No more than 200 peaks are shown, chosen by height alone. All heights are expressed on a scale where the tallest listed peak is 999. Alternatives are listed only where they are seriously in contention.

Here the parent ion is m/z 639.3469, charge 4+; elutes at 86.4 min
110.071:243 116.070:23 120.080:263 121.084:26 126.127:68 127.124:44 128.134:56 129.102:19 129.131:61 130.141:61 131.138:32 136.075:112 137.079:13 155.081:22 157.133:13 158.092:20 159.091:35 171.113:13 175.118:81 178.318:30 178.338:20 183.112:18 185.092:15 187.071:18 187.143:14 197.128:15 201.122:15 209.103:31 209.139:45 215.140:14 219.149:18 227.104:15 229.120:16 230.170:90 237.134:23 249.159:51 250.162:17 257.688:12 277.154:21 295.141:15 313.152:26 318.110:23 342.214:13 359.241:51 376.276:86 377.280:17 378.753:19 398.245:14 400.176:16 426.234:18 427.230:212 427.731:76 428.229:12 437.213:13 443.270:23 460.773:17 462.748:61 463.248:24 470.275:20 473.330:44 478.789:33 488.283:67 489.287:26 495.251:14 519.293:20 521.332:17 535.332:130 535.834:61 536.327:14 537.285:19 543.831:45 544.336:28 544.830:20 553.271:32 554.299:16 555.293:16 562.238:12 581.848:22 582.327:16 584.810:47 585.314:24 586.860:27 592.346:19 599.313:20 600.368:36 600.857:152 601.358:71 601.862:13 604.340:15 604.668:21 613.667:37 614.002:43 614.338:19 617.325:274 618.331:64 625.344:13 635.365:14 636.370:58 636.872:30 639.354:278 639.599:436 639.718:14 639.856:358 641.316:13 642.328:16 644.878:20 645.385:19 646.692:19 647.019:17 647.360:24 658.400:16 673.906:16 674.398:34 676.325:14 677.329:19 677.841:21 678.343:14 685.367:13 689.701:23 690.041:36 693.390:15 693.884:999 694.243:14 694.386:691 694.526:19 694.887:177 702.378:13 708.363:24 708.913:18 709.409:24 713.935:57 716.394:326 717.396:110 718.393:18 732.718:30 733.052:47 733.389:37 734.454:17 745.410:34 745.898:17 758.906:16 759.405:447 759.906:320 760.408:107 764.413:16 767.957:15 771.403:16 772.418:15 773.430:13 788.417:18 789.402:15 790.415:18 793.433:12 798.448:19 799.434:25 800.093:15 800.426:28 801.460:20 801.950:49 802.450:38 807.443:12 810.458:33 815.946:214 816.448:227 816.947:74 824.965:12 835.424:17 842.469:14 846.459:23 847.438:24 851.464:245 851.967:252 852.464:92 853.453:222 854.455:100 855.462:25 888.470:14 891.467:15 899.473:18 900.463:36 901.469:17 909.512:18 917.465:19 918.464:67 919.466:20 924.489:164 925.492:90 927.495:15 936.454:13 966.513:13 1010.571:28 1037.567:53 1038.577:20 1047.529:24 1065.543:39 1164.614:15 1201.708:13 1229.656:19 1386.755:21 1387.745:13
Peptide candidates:
1. K(tmt)RLEEALMADMLAHVEELAR (85%)
2. (tmt)-KRLEEALMADMLAHVEELAR (15%)
Localization is not certain.
Elemental formula: C107[13C]4H189N30[15N]O33S2
Matched intensity: 68%
Protein: Methyl-CpG-binding domain protein 3 (MBD3, O95983)
Observed mass: 2553.358 Da
Ion assignments (best match): 110.071 (imm(H)), 126.127 (reporter), 127.124 (reporter), 128.134 (reporter), 129.131 (reporter), 130.141 (reporter), 131.138 (reporter), 158.092 (y1-NH3), 175.118 (y1), 187.071 (internal AD), 201.122 (internal VE-CO), 209.103 (internal AH), 209.139 (internal HV-CO), 229.120 (internal VE), 230.170 (tag ion), 237.134 (internal HV), 257.688 (b2²⁺), 318.110 (internal MAD), 342.214 (y3-NH3), 359.241 (y3), 378.753 (b4²⁺), 427.230 (y7²⁺), 427.731 (y7²⁺ 13C), 428.229 (y7²⁺ 13C2), 437.213 (internal AHVE), 443.270 (b5²⁺), 462.748 (y8²⁺), 463.248 (y8²⁺ 13C), 470.275 (y4-H2O), 478.789 (b6²⁺), 488.283 (y4), 489.287 (y4 13C), 519.293 (y9²⁺), 535.332 (b7²⁺), 535.834 (b7²⁺ 13C), 584.810 (y10²⁺), 585.314 (y10²⁺ 13C), 592.346 (b8-NH3²⁺), 599.313 (y5-H2O), 600.857 (b8²⁺), 601.358 (b8²⁺ 13C), 601.862 (b8²⁺ 13C2), 613.667 (b14³⁺), 614.002 (b14³⁺ 13C), 614.338 (b14³⁺ 13C2), 617.325 (y5), 618.331 (y5 13C), 636.370 (b9²⁺), 636.872 (b9²⁺ 13C), 642.328 (y11²⁺), 646.692 (b15³⁺), 677.841 (y12²⁺), 678.343 (y12²⁺ 13C), 685.367 (b10-NH3²⁺), 689.701 (b16³⁺), 690.041 (b16³⁺ 13C), 693.884 (b10²⁺), 694.386 (b10²⁺ 13C), 694.887 (b10²⁺ 13C2), 716.394 (y6), 717.396 (y6 13C), 718.393 (y6 13C2), 732.718 (b17³⁺), 733.052 (y19³⁺), 733.389 (y19³⁺ 13C), 759.405 (b11²⁺), 759.906 (b11²⁺ 13C), 760.408 (b11²⁺ 13C2), 807.443 (b12-NH3²⁺), 815.946 (b12²⁺), 816.448 (b12²⁺ 13C), 816.947 (b12²⁺ 13C2), 835.424 (y15²⁺), 842.469 (b13-H2O²⁺), 851.464 (b13²⁺), 851.967 (b13²⁺ 13C), 852.464 (b13²⁺ 13C2), 853.453 (y7), 854.455 (y7 13C), 855.462 (y7 13C2), 924.489 (y8), 925.492 (y8 13C), 1037.567 (y9), 1038.577 (y9 13C), 1386.755 (b10)

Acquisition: Species: Homo sapiens. Recorded for this sample: material: cultured cells. Peptides were generated by digestion with trypsin. Precursors were fragmented using HCD; instrument: Orbitrap Fusion Lumos.